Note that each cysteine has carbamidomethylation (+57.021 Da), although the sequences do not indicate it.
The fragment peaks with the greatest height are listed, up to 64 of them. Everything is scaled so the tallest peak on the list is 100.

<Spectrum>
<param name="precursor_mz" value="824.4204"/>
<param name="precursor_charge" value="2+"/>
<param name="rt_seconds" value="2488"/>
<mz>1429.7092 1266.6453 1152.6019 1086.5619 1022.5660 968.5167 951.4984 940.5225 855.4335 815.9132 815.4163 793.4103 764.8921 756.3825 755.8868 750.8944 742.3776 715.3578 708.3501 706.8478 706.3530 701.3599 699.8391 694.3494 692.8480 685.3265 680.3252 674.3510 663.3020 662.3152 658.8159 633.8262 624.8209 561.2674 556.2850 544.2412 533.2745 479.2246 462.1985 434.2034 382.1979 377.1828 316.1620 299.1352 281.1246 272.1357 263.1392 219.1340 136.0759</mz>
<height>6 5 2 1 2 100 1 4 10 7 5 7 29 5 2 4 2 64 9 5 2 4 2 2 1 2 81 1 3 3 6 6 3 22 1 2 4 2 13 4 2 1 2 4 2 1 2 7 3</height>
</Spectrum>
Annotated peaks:
b9 968.52
y6 680.33
b13^2 715.36
b14^2 764.89
int(PSNYV) 561.27
int(PSNY) 462.20
b8 855.43
y2 219.13
y7 793.41
precursor-NH3^2 815.91
b13 1429.71
b12^2 633.83
precursor-H2O^2 815.42
b14-NH3^2 756.38
b13-NH3^2 706.85
b12 1266.65
int(PSN) 299.14
a9 940.52
y6-NH3 663.30
b12-H2O^2 624.82
y6-H2O 662.32
immonium Y 136.08
int(YV) 263.14
b13-H2O^2 706.35
b14-H2O^2 755.89
b6 685.33
b11 1152.60
y3 382.20
int(PSN-H2O) 281.12
int(NYV) 377.18
b2 272.14
b9-NH3 951.50
b5 556.29
Rank 1: DRLGNEGLIPSNYVT [firm, 99%]
Mods: none
Molecular formula: C71H114N20O25
Precursor error: -0.1 ppm
Cleavages seen: 9 of 14

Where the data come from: MS2 fragmentation method: HCD. Source: synthetic peptides.